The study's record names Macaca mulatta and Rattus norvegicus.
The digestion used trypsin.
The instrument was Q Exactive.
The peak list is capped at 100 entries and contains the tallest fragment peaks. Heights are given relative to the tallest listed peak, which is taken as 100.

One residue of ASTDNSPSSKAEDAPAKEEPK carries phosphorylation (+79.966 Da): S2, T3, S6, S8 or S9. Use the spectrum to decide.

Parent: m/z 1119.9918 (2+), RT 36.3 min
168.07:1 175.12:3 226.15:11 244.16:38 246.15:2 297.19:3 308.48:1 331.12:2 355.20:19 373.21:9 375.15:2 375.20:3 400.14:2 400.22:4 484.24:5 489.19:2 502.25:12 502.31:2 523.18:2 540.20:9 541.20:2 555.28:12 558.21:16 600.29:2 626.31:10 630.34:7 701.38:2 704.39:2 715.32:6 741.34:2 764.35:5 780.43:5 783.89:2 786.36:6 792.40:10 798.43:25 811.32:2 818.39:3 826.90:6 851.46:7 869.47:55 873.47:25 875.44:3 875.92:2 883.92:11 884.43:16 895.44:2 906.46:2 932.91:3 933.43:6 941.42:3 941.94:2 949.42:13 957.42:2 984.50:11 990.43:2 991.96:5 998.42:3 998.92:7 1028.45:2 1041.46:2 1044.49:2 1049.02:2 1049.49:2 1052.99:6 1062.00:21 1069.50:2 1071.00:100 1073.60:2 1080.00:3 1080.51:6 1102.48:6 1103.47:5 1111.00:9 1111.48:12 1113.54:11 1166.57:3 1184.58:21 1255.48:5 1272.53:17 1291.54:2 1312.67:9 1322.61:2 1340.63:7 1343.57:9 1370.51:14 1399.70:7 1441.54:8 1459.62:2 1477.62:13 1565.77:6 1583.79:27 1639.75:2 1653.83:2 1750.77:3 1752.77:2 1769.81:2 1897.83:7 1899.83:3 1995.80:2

The location is S6: ASTDNS(ph)PSSKAEDAPAKEEPK. Modification at S6 explains y15++ at 792.40 and y15 at 1583.79; modification at S8 does not. Compatible with y17++ at 932.91, y18++ at 990.43 and y16 at 1750.77: S6. Not compatible: T3. y15++ at 792.40, y13 at 1399.70 and y15 at 1583.79 will fit S6 but will not fit S9.

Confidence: 0.99
Assignments:
226.15	y2-H2O
244.16	y2
297.19	PAK internal
331.12	TDN internal
355.20	y3-H2O
373.21	y3
375.15	b4
484.24	y4-H2O
489.19	b5
502.25	y4
555.28	PAKEE internal
558.21	b6-H3PO4
600.29	PSSKAE internal
630.34	y5
701.38	y6
780.43	y7-H2O
783.89	y15-NH3++
792.40	y15++
798.43	y7
826.90	y16-H3PO4++
851.46	y8-H2O
869.47	y8
883.92	y17-H3PO4++
884.43	y17-H3PO4++ M+1
932.91	y17++
949.42	b19-H3PO4++
957.42	b10-H3PO4
984.50	y9
990.43	y18++
991.96	y19-H3PO4++
998.42	b19++
1028.45	b11-H3PO4
1071.00	parent-H3PO4++
1111.48	parent-NH3++
1113.54	y10
1166.57	y11-H2O
1184.58	y11
1255.48	b12
1272.53	b13-H3PO4
1312.67	y12
1343.57	b14-H3PO4
1370.51	b13
1399.70	y13
1441.54	b14
1565.77	y15-H2O
1583.79	y15
1639.75	b17-H3PO4
1750.77	y16
1897.83	b19-H3PO4
1995.80	b19